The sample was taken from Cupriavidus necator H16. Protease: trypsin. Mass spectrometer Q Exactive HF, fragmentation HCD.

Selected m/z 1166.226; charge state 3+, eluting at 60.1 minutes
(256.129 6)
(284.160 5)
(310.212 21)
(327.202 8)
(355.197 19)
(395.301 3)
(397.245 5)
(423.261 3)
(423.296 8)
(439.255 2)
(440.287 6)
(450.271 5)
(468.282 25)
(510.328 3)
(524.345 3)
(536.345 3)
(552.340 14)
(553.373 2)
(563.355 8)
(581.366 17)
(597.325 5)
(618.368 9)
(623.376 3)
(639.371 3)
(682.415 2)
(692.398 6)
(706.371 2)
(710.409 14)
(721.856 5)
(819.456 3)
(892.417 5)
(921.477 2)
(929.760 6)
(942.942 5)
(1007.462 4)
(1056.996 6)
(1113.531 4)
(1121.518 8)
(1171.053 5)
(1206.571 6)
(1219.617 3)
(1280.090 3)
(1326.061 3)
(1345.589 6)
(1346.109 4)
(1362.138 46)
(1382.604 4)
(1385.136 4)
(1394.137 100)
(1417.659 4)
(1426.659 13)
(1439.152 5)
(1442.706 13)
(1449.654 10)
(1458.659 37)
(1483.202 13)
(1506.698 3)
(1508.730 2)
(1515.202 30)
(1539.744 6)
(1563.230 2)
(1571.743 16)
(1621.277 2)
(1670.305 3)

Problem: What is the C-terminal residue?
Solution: R, that is, arginine.

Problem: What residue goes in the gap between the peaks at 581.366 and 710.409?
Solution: For a gap of 129.043, the match is glutamate (E), with residue mass 129.043.

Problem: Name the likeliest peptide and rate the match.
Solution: ASPVLLEPMM[Oxidation]AVEVETPEDYTGTVMGDLSSRR (high, 95%)

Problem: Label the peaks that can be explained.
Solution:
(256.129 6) [b3]
(284.160 5) [SPV internal]
(310.212 21) [PVL internal]
(327.202 8) [a4]
(355.197 19) [b4]
(395.301 3) [none]
(397.245 5) [SPVL internal]
(423.261 3) [none]
(423.296 8) [PVLL internal]
(439.255 2) [none]
(440.287 6) [a5]
(450.271 5) [b5-H2O]
(468.282 25) [b5]
(510.328 3) [none]
(524.345 3) [none]
(536.345 3) [none]
(552.340 14) [PVLLE internal]
(553.373 2) [a6]
(563.355 8) [b6-H2O]
(581.366 17) [b6]
(597.325 5) [none]
(618.368 9) [y5]
(623.376 3) [none]
(639.371 3) [none]
(682.415 2) [a7]
(692.398 6) [b7-H2O]
(706.371 2) [none]
(710.409 14) [b7]
(721.856 5) [y13++]
(819.456 3) [none]
(892.417 5) [y16++]
(921.477 2) [none]
(929.760 6) [none]
(942.942 5) [y17++]
(1007.462 4) [y18++]
(1056.996 6) [y19++]
(1113.531 4) [y30+++]
(1121.518 8) [y20++]
(1171.053 5) [y21++]
(1206.571 6) [y22++]
(1219.617 3) [none]
(1280.090 3) [y23++]
(1326.061 3) [none]
(1345.589 6) [none]
(1346.109 4) [none]
(1362.138 46) [y25-CH4SO++]
(1382.604 4) [none]
(1385.136 4) [y25-H2O++]
(1394.137 100) [y25++]
(1417.659 4) [none]
(1426.659 13) [y26-CH4SO++]
(1439.152 5) [none]
(1442.706 13) [y13]
(1449.654 10) [y26-H2O++]
(1458.659 37) [y26++]
(1483.202 13) [y27-CH4SO++]
(1506.698 3) [y27-NH3++]
(1508.730 2) [none]
(1515.202 30) [y27++]
(1539.744 6) [y28-CH4SO++]
(1563.230 2) [y28-NH3++]
(1571.743 16) [y28++]
(1621.277 2) [y29++]
(1670.305 3) [none]